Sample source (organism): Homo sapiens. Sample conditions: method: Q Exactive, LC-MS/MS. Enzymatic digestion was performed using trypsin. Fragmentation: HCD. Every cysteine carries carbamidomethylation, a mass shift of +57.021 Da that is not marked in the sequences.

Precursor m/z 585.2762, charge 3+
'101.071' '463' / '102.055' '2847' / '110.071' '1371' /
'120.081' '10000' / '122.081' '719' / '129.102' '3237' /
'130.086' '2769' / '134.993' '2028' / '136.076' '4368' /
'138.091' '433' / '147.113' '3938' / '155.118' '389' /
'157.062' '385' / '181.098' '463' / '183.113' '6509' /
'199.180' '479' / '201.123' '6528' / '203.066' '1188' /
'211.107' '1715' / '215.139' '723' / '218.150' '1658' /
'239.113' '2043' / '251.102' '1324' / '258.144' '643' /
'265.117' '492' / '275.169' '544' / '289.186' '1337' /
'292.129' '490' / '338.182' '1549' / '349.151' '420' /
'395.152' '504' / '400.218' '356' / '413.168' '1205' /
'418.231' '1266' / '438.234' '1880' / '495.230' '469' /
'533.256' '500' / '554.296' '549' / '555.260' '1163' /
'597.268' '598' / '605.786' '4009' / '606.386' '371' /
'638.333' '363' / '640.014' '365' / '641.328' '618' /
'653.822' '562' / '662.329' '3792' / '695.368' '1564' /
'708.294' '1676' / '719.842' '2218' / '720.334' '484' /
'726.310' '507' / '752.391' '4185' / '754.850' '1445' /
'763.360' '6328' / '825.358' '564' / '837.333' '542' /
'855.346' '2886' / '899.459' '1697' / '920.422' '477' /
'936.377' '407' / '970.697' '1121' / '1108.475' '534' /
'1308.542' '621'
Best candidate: EVSDLTRQYEDEAAK
Chance of being right: 90%
Monoisotopic mass: 1752.8166 Da
Share of listed intensity explained: 52%
Protein: Periplakin (PPL, O60437)
Protein positions: 1129-1143
Organism: Homo sapiens
Observed mass: 1752.807 Da
Fragment matches:
immonium Q: 101.071
a1: 102.055
y1-H2O: 129.102
y1-NH3: 130.086
immonium Y: 136.076
y1: 147.113
a2: 201.123
internal SD: 203.066
b2-H2O: 211.107
internal LT: 215.139
y2: 218.150
y3: 289.186
internal QY: 292.129
y4-H2O: 400.218
b4-H2O: 413.168
y4: 418.231
y5: 533.256
y9++: 555.260
y10-NH3++: 597.268
y10++: 605.786
y11-NH3++: 653.822
y11++: 662.329
y12++: 719.842
y13-NH3++: 754.850
y13++: 763.360
y7: 825.358